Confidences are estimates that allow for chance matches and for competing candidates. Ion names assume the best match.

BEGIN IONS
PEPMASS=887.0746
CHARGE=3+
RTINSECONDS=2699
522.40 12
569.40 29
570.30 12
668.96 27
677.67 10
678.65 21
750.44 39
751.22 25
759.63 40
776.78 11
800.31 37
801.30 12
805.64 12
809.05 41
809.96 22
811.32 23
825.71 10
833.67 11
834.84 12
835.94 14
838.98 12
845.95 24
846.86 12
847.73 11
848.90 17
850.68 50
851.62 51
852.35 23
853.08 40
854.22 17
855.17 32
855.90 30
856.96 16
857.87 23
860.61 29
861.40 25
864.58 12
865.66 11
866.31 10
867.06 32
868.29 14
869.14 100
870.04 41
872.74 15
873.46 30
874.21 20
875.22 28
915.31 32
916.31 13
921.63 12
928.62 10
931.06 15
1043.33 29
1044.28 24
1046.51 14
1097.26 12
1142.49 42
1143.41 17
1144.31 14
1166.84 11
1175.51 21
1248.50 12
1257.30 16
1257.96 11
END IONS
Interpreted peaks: 800.31 is y7; 915.31 is y8 +D; 1043.33 is y9 +Q; 1142.49 is y10 +V; 759.63 is b14 2+; 809.05 is b15 2+ +V; 1175.51 is b22 2+; 668.96 is b13-H2O 2+; 750.44 is b14-H2O 2+; 1257.30 is b23 2+ or y23-H2O 2+; 801.30 is y7 13C; 916.31 is y8 13C; 1044.28 is y9 13C; 1143.41 is y10 13C
Rank 1: (+57.02)-ARVANPSGNLTDTYVQDC(+57.02)GDGTYK [0.30]
Neutral mass: 2658.202 Da

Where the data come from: The peptides come from proteins digested with trypsin. Fragmentation by CID. Fragment m/z values are accurate only to about 0.5.